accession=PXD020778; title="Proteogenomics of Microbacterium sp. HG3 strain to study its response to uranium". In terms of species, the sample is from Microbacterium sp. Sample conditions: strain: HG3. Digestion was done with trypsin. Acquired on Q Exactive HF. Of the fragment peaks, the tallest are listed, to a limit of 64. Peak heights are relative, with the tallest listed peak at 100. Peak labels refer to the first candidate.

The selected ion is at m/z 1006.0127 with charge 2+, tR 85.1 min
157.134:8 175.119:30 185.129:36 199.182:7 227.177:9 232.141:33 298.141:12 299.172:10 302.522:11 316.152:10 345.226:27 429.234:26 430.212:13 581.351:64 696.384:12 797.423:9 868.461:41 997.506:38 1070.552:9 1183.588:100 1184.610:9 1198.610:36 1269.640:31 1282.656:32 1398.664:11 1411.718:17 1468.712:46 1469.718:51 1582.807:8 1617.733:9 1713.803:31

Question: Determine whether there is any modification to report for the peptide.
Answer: Nope.

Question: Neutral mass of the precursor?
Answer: 2010.011 Da, the result of (m/z minus 1.00728) times 2.

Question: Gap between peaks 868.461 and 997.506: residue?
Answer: The residue mass of glutamate (E) is 129.043, which matches the gap of 129.045.

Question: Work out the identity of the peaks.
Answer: {"175.12": "y1 +R", "232.14": "y2 +G", "345.23": "y3 +I", "581.35": "y5 +HV", "696.38": "y6 +D", "797.42": "y7 +T", "868.46": "y8 +A", "997.51": "y9 +E", "1183.59": "y10 +W", "1282.66": "y11 +V", "1411.72": "y12 +E", "1468.71": "y13 +G", "1713.80": "y16 +GGM", "185.13": "b2 +IA", "157.13": "a2", "299.17": "int AIGG", "1469.72": "y13 iso1"}

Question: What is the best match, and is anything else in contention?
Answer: IAIGGMGEVWEATDHVIGR
Match confidence: 90%
Not ruled out: none close

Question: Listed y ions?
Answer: y1, y2, y3, y5, y6, y7, y8, y9, y10, y11, y12, y13 and y16.

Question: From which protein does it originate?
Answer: non-specific serine/threonine protein kinase (DC432_03965, A0A2T7WVB1, Microbacterium testaceum), residues 19 to 37 (not unique: other genes encoding it, 6).

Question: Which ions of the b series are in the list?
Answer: b2.